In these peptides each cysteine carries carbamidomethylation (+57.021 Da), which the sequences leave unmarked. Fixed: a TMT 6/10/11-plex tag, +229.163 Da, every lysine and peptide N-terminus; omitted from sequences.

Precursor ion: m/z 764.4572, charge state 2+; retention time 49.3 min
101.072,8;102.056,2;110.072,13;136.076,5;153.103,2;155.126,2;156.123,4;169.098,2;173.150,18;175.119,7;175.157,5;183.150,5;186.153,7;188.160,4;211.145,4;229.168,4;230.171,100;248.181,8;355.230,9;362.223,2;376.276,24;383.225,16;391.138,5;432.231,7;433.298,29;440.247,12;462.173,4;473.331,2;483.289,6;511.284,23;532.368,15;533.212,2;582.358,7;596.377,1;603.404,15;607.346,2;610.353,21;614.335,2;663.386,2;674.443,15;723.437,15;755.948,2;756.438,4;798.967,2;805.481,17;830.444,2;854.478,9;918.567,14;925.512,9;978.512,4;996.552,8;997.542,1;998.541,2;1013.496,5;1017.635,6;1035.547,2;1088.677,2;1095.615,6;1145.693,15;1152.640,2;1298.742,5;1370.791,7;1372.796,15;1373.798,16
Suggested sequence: H(ox)GAVIMAAVGK
How sure: 98%
Alternative assignments: none in contention
PTMs: oxidation on H1 | Calculated monoisotopic mass: 1526.9009 Da | Intensity explained: 70% | Bond coverage: 10 of 10 | Protein: Hemoglobin subunit alpha-B (LOC109201896, A0A669CKH1) | Protein's organism: Oreochromis niloticus | Neutral mass: 1526.900 Da
Annotation: imm(H) (110.072); intact tag (230.171); a1 (355.230); b5^2 (362.223); y1 (376.276); b1 (383.225); y2 (433.298); b2 (440.247); a3 (483.289); b3 (511.284); y3 (532.368); a4 (582.358); y4 (603.404); b4 (610.353); y5 (674.443); b5 (723.437); precursor-NH3^2 (755.948); y6 (805.481); b6 (854.478); y7 (918.567); b7 (925.512); b8 (996.552); y8 (1017.635); y9 (1088.677); b9 (1095.615); y10 (1145.693); b10 (1152.640)

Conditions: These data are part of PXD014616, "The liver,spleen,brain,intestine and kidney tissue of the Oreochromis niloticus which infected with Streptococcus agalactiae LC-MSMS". Species sampled: Oreochromis niloticus niloticus. Recorded for this sample: fraction: 5. Enzymatic digestion was performed using trypsin. Fragmentation by HCD; spectra measured on Q Exactive.